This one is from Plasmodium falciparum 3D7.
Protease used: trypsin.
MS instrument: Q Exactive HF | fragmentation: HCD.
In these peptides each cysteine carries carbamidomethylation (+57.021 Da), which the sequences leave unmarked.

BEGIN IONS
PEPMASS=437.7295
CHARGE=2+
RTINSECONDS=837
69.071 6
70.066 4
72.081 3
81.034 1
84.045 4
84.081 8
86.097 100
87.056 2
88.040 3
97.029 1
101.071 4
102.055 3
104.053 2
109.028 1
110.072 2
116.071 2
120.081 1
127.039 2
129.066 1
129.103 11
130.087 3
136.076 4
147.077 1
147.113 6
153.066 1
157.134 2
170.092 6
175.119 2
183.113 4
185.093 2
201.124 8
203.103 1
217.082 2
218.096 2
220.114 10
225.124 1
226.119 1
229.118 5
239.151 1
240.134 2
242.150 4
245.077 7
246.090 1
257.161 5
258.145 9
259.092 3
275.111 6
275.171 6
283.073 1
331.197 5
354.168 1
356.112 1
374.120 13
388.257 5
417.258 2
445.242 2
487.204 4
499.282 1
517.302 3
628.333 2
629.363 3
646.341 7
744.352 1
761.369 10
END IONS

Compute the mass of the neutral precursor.
The m/z less the proton mass (1.00728), all multiplied by 2, is 873.444 Da.

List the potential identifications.
- IDEELQK: 0.99

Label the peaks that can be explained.
immonium E-H2O (84.045) | immonium K-NH3 (84.081) | immonium L/I (86.097) | immonium D (88.040) | immonium Q (101.071) | immonium E (102.055) | y1-H2O (129.103) | y1-NH3 (130.087) | y1 (147.113) | a2 (201.124) | int. DE-CO (217.082) | b2 (229.118) | int. LQ (242.150) | int. DE (245.077) | y2-H2O (257.161) | y2-NH3 (258.145) | int. EE (259.092) | y2 (275.171) | int. DEE-H2O (356.112) | int. DEE (374.120) | y3 (388.257) | b4 (487.204) | y4-H2O (499.282) | y4 (517.302) | y5-H2O (628.333) | y5 (646.341) | y6 (761.369)

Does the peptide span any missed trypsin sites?
Missed sites: 0.